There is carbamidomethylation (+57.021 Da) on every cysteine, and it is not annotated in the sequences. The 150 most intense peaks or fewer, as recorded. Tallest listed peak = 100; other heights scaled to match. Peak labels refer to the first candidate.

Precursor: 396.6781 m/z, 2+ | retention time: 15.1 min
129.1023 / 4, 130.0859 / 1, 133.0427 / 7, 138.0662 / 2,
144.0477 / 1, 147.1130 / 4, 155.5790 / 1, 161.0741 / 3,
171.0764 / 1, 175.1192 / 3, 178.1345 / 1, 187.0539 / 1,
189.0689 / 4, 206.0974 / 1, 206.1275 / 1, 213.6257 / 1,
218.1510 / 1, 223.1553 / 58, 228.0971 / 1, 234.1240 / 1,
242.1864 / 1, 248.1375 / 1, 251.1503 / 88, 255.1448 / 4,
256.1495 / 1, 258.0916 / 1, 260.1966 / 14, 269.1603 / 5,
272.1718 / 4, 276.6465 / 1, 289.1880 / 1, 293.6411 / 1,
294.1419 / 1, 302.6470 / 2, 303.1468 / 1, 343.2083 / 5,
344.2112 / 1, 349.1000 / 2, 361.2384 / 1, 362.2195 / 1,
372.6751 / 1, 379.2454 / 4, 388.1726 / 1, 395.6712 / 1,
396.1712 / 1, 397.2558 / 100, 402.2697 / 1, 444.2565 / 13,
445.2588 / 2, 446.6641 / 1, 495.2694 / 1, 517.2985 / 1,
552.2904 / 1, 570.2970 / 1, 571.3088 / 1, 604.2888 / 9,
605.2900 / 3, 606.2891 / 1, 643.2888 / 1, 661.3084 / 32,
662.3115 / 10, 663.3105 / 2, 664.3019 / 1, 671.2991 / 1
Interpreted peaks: y1 +R = 175.12, y2 +P = 272.17, y3 +A = 343.21, y4 +T = 444.26, y5 +C = 604.29, y5++ = 302.65, y6 +G = 661.31, b2 +MG = 189.07, b3 +C = 349.10, y2-NH3 = 255.14, y4-H2O++ = 213.63, y5-H2O++ = 293.64, a2 = 161.07, imm. C(cam) = 133.04, y2-NH3 isotope = 256.15, y5++ isotope = 303.15, y3 isotope = 344.21, y4 isotope = 445.26, y5 isotope = 605.29, y5 2nd isotope = 606.29, y6 isotope = 662.31, y6 2nd isotope = 663.31
Likeliest peptide: MGCTAPR (prob. 99%)
PTMs: only the fixed ones | Molecular formula: C30H53N11O10S2 | Calculated monoisotopic mass: 791.3418 Da | Error: -0.2 ppm | Intensity explained: 26% | Cleavages seen: 6 of 6 | From protein: Protein Z, vitamin K-dependent plasma glycoprotein a (proza, A0A8C4GXA1) | Residues: 360-366 | Taxon: Dicentrarchus labrax

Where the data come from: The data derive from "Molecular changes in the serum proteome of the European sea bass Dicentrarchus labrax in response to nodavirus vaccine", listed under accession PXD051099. Source organism: Dicentrarchus labrax. Sample details: material: blood serum. For digestion, trypsin was used. The instrument used was Orbitrap Exploris 480.